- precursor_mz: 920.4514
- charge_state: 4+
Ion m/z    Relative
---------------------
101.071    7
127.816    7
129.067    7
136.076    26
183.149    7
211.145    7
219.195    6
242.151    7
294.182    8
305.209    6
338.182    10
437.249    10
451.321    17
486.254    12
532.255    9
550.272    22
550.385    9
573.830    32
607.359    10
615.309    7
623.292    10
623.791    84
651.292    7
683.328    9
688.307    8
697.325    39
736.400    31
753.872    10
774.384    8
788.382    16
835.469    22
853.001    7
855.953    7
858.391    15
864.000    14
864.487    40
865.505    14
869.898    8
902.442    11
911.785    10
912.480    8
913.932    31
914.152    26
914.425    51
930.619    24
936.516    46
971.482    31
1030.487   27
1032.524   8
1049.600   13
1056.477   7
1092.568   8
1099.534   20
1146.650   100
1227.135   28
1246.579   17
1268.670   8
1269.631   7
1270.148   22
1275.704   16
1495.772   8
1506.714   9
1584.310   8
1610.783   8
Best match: [iTRAQ8plex]-M[Oxidation]GSFDIQM[Oxidation]FLSYIQADGYEPLTVEAVVYR, almost certain, 99%
Mods: an iTRAQ 8-plex tag on the N-terminus, oxidation on M1 and oxidation on M8
Formula: C160[13C]7H252N37[15N]O51S2
Theoretical neutral mass: 3677.7940 Da
Precursor error: -4.8 ppm
Matched intensity: 37%
Cleavages seen: 15 of 28
Taxon: Phaeodactylum tricornutum
Stretches of unproven order: M1-D5, F9-L10, S11-D16, G17-Y18, A25-V26, Y28-R29
Fragment annotation:
1146.650 → y10
936.516 → y8
573.830 → y10(2+)
971.482 → b6
736.400 → y6
136.076 → imm Y
835.469 → y7
1099.534 → b7
1246.579 → b8
1275.704 → y11
858.391 → b5
1049.600 → y9
437.249 → y3
338.182 → y2
607.359 → y5
1506.714 → b10
1495.772 → y13
101.071 → imm Q

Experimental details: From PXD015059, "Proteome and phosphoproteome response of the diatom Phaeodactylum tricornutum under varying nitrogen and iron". The sample was obtained from Phaeodactylum tricornutum. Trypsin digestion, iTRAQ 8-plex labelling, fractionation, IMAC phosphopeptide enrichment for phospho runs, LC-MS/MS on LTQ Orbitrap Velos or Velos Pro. The sample: material: cells. Proteins were proteolysed with trypsin. The spectra were recorded on LTQ Orbitrap Velos.